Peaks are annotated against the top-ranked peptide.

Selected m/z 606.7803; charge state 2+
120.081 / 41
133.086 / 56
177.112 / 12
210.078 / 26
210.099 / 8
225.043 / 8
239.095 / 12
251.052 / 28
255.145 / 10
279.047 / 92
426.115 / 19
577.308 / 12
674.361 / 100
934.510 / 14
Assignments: 577.31 -> y5; 674.36 -> y6; 934.51 -> y8; 279.05 -> b2; 426.12 -> b3; 255.15 -> y2-NH3; 251.05 -> a2; 120.08 -> imm. F
Ranked matches:
1) C(+45.99)EFLPFSAPR - 90%
Modified residues: methylthio (MMTS) blocking on C1 | Formula: C55H81N13O14S2 | Calculated mass: 1211.5467 Da | Precursor mass error: -0.6 ppm | Explained intensity: 72% | Bond coverage: 4 of 9 | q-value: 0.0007 | From protein: Dihydropyrimidine dehydrogenase [NADP(+)] (dpyd-1, Q18164)

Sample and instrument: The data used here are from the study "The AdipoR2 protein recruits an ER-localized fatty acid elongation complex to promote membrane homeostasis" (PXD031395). The study's record names Caenorhabditis elegans and Homo sapiens. Digestion enzyme: trypsin. Ion dissociation was performed by HCD.